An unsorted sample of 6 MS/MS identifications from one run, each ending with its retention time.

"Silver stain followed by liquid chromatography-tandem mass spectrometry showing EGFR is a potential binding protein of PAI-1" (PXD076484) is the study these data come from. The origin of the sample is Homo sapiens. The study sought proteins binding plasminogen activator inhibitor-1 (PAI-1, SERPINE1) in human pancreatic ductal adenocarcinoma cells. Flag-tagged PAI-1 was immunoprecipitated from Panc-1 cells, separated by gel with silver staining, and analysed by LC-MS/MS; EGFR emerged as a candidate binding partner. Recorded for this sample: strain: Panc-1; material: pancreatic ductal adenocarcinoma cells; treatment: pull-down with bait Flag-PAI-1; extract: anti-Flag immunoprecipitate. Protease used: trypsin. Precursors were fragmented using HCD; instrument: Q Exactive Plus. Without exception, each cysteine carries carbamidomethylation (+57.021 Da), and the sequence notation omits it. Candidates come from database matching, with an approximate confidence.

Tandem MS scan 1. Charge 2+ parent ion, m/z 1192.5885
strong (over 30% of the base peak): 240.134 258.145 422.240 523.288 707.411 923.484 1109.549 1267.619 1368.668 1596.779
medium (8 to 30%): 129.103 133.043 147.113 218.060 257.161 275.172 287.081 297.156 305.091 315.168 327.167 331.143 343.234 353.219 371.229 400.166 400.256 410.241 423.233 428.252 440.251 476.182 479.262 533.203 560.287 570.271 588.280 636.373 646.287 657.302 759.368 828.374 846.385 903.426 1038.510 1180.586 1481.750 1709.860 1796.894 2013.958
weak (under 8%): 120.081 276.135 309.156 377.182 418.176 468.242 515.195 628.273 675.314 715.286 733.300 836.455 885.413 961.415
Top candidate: GSLLGCSIDITSAADSEAITFQK
Estimated confidence: confident
Explained peaks: 147.113 -> y1 | 275.172 -> y2 | 422.240 -> y3 | 523.288 -> y4 | 636.373 -> y5 | 707.411 -> y6 | 836.455 -> y7 | 923.484 -> y8 | 1038.510 -> y9 | 1109.549 -> y10 | 1180.586 -> y11 | 1267.619 -> y12 | 1368.668 -> y13 | 1481.750 -> y14 | 1596.779 -> y15 | 1709.860 -> y16 | 1796.894 -> y17 | 2013.958 -> y19 | 258.145 -> b3 | 371.229 -> b4 | 428.252 -> b5 | 588.280 -> b6 | 675.314 -> b7 | 903.426 -> b9 | 129.103 -> y1-H2O | 257.161 -> y2-H2O | 240.134 -> b3-H2O | 353.219 -> b4-H2O | 410.241 -> b5-H2O | 570.271 -> b6-H2O | 657.302 -> b7-H2O | 885.413 -> b9-H2O | 343.234 -> a4 | 400.256 -> a5 | 560.287 -> a6 | 218.060 -> int. GC | 276.135 -> int. FQ | 287.081 -> int. GCS-H2O | 305.091 -> int. GCS | 331.143 -> int. LGC | 377.182 -> int. TFQ | 418.176 -> int. LGCS | 476.182 -> int. CSID | 120.081 -> imm. F | 133.043 -> imm. C(cam)
tR = 31.9 min

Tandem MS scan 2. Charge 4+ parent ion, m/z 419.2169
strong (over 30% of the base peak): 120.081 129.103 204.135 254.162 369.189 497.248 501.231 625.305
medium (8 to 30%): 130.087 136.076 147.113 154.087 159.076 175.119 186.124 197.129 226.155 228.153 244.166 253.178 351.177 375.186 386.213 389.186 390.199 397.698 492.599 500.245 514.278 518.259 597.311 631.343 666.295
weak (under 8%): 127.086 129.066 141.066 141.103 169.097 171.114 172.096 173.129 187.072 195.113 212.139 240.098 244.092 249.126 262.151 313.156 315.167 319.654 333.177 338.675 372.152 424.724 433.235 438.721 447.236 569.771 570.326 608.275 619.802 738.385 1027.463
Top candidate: KGEADRHVFDM[Oxidation]KPK
Estimated confidence: confident
Explained peaks: 147.113 -> y1 | 244.166 -> y2 | 186.124 -> b2 | 315.167 -> b3 | 501.231 -> b5 | 397.698 -> b7^2+ | 447.236 -> b8^2+ | 129.103 -> y1-H2O | 130.087 -> y1-NH3 | 226.155 -> y2-H2O | 570.326 -> y5-CH4SO | 169.097 -> b2-NH3 | 389.186 -> b7-NH3^2+ | 438.721 -> b8-NH3^2+ | 569.771 -> b10-NH3^2+ | 120.081 -> imm. F
tR = 7.4 min

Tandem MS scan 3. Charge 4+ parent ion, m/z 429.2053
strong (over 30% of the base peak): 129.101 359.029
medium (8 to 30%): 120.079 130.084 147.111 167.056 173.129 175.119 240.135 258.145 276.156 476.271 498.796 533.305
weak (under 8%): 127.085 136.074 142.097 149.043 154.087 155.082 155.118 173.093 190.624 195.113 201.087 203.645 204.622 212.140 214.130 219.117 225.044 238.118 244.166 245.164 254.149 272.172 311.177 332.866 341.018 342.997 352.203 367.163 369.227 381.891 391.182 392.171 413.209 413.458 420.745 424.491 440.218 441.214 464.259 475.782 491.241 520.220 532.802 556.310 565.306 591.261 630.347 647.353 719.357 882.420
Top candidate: M[Oxidation]VQEAEKYKAEDEK
Estimated confidence: confident
Explained peaks: 147.111 -> y1 | 276.156 -> y2 | 391.182 -> y3 | 520.220 -> y4 | 591.261 -> y5 | 719.357 -> y6 | 882.420 -> y7 | 129.101 -> y1-H2O | 130.084 -> y1-NH3 | 258.145 -> y2-H2O | 219.117 -> a2 | 136.074 -> imm. Y
tR = 7.7 min

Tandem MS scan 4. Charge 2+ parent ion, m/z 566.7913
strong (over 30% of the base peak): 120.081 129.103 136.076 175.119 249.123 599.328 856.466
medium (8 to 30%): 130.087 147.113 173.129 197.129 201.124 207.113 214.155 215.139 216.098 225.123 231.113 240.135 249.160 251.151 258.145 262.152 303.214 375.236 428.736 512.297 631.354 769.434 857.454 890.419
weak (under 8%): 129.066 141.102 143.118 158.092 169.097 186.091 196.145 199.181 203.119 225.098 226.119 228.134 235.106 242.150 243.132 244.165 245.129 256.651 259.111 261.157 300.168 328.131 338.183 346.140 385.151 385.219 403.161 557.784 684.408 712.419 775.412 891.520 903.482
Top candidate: EFSGLSHLSR
Estimated confidence: confident
Explained peaks: 175.119 -> y1 | 262.152 -> y2 | 375.236 -> y3 | 512.297 -> y4 | 599.328 -> y5 | 300.168 -> y5^2+ | 712.419 -> y6 | 769.434 -> y7 | 385.219 -> y7^2+ | 856.466 -> y8 | 428.736 -> y8^2+ | 158.092 -> y1-NH3 | 259.111 -> b2-H2O | 346.140 -> b3-H2O | 403.161 -> b4-H2O | 249.123 -> a2 | 557.784 -> precursor-H2O^2+ | 240.135 -> int. SGL-H2O | 258.145 -> int. SGL | 338.183 -> int. LSH | 120.081 -> imm. F
tR = 13.3 min

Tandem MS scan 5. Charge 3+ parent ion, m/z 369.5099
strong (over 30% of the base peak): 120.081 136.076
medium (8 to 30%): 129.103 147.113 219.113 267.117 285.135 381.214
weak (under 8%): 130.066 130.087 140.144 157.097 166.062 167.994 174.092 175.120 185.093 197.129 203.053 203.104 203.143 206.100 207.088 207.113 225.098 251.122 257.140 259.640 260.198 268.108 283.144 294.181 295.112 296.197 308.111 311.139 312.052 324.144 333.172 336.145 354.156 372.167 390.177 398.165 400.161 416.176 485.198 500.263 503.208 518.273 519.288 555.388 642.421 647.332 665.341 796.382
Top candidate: FYMFHSFK
Estimated confidence: confident
Explained peaks: 147.113 -> y1 | 294.181 -> y2 | 381.214 -> y3 | 518.273 -> y4 | 259.640 -> y4^2+ | 665.341 -> y5 | 333.172 -> y5^2+ | 796.382 -> y6 | 311.139 -> b2 | 129.103 -> y1-H2O | 130.087 -> y1-NH3 | 500.263 -> y4-H2O | 647.332 -> y5-H2O | 390.177 -> y6-NH3^2+ | 398.165 -> b6-H2O^2+ | 283.144 -> a2 | 207.088 -> int. HS-H2O | 225.098 -> int. HS | 257.140 -> int. FH-CO | 267.117 -> int. YM-CO | 285.135 -> int. FH | 295.112 -> int. YM | 354.156 -> int. FHS-H2O | 372.167 -> int. FHS | 416.176 -> int. MFH | 503.208 -> int. MFHS | 120.081 -> imm. F | 136.076 -> imm. Y
tR = 19.6 min

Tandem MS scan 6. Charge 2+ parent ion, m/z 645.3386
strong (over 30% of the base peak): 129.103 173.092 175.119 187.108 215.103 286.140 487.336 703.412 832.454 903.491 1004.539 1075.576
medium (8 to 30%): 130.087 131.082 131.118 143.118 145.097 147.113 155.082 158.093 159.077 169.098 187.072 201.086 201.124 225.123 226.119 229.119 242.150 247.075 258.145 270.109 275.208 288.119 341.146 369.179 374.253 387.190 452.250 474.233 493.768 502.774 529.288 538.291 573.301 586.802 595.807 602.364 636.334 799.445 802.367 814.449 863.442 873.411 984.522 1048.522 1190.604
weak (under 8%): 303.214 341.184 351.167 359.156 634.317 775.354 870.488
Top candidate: VDATAETDLAKR
Estimated confidence: confident
Explained peaks: 175.119 -> y1 | 303.214 -> y2 | 374.253 -> y3 | 487.336 -> y4 | 602.364 -> y5 | 703.412 -> y6 | 832.454 -> y7 | 903.491 -> y8 | 452.250 -> y8^2+ | 1004.539 -> y9 | 502.774 -> y9^2+ | 1075.576 -> y10 | 538.291 -> y10^2+ | 1190.604 -> y11 | 595.807 -> y11^2+ | 215.103 -> b2 | 286.140 -> b3 | 387.190 -> b4 | 158.093 -> y1-NH3 | 814.449 -> y7-H2O | 493.768 -> y9-H2O^2+ | 529.288 -> y10-H2O^2+ | 586.802 -> y11-H2O^2+ | 369.179 -> b4-H2O | 187.108 -> a2 | 258.145 -> a3 | 636.334 -> precursor-H2O^2+ | 145.097 -> int. AT-CO | 155.082 -> int. AT-H2O | 159.077 -> int. DA-CO | 173.092 -> int. AT | 187.072 -> int. DA | 201.086 -> int. AE | 201.124 -> int. DL-CO | 229.119 -> int. DL | 270.109 -> int. DAT-H2O | 288.119 -> int. DAT | 359.156 -> int. DATA
tR = 11.1 min